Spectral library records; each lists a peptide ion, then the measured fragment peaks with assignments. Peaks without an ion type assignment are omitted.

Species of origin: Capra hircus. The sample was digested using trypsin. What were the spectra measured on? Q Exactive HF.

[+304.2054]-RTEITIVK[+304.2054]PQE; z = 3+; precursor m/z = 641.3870
-----
198.124   310 <PQ-CO internal>
226.119   999 <PQ internal>
258.109   441 <y2-H2O>
259.090   298 <y2-NH3>
276.119   247 <y2>
346.203   446 <b3(2+)>
356.145   331 <y3-NH3>
373.172   783 <y3>
444.267   451 <b5-H2O(2+)>
453.269   705 <b5(2+)>
509.811   375 <b6(2+)>
559.347   163 <b7(2+)>
674.373   174 <b3-NH3>
691.399   225 <b3>
887.520   313 <b5-H2O>
905.531   414 <b5>
990.621   379 <a6>
1018.616   326 <b6>
1089.686   301 <a7>
1117.687   304 <b7>
-----
Est. probability: 0.99

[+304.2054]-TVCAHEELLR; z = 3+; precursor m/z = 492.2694
-----
110.071   999 <Imm-H>
112.087   30 <Imm-R-NH3>
158.093   54 <y1-NH3>
175.119   202 <y1>
259.093   56 <EE internal>
267.110   45 <HE internal>
271.177   53 <y2-NH3>
305.210   34 <cleaved tag>
372.176   30 <EEL internal>
398.719   60 <y6(2+)>
401.288   75 <y3>
406.256   140 <b1>
408.717   44 <b5(2+)>
473.243   38 <b6(2+)>
505.325   90 <b2>
530.329   120 <y4>
608.334   180 <b3>
641.369   44 <y5-H2O>
651.376   52 <a4>
659.372   269 <y5>
679.372   126 <b4>
796.429   71 <y6>
970.475   48 <y8>
-----
Est. probability: 0.99

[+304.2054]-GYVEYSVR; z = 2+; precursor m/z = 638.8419
-----
112.086   128 <Imm-R-NH3>
136.076   421 <Imm-Y>
158.093   303 <y1-NH3>
175.119   999 <y1>
187.108   81 <SV internal>
229.119   105 <VE internal>
257.162   116 <y2-NH3>
344.193   117 <y3-NH3>
362.228   304 <b1>
497.297   159 <a2>
524.283   328 <y4>
525.292   383 <b2>
624.360   183 <b3>
653.327   94 <y5>
752.393   174 <y6>
753.406   351 <b4>
915.459   130 <y7>
-----
Est. probability: 0.99